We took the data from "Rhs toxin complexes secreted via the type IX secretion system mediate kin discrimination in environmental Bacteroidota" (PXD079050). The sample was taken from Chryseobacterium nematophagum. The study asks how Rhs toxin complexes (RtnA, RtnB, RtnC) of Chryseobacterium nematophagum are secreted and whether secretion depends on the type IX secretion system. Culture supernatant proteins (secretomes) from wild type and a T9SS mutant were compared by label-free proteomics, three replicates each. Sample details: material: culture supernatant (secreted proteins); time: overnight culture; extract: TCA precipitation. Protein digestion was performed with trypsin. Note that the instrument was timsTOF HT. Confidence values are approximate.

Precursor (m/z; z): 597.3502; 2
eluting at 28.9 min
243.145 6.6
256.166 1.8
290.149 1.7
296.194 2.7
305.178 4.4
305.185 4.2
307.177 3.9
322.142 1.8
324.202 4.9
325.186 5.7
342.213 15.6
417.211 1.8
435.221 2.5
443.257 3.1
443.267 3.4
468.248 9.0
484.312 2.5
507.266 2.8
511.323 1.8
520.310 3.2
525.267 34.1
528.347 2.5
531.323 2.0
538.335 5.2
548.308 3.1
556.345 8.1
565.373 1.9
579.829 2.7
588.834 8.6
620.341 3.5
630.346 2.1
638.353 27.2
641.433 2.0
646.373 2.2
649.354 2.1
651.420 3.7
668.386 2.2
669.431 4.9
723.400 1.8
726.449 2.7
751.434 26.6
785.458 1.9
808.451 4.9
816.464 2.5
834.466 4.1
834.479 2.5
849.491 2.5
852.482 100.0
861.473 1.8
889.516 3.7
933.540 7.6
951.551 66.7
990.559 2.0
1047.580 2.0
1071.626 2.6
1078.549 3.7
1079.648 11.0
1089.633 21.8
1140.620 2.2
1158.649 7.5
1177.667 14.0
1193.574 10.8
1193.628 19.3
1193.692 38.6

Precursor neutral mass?
Applying (m/z − 1.00728) × 2 yields 1192.686 Da.

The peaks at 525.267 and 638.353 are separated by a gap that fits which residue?
The spacing of 113.086 matches leucine or isoleucine (L/I), whose residue mass is 113.084.

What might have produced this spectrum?
NKVTLIGYTGK
ID confidence: confident, 99%

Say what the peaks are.
y3+ (305.185), y4+ (468.248), y5+ (525.267), y6+ (638.353), y7+ (751.434), y8+ (852.482), y9+ (951.551), y10+ (1079.648), b2+ (243.145), b3+ (342.213), b4+ (443.257), b5+ (556.345), b6+ (669.431), b7+ (726.449), b8+ (889.516), b9+ (990.559), b10+ (1047.580), y6-H2O+ (620.341), y8-H2O+ (834.466), y9-H2O+ (933.540), y10-H2O++ (531.323), b3-H2O+ (324.202), b3-NH3+ (325.186), b5-H2O+ (538.335), b6-H2O+ (651.420), a5+ (528.347), a6+ (641.433), precursor-NH3++ (588.834), precursor+ (1193.692), int(GYT) (322.142), int(IGYT) (435.221)

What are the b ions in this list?
b2, b3, b4, b5, b6, b7, b8, b9 and b10.

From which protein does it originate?
Single-stranded DNA-binding protein (ssb, A0A3M7TI54), residues 5 to 15.

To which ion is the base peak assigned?
That's y8+ at m/z 852.482, in other words the last 8 residues (TLIGYTGK), charge 1+.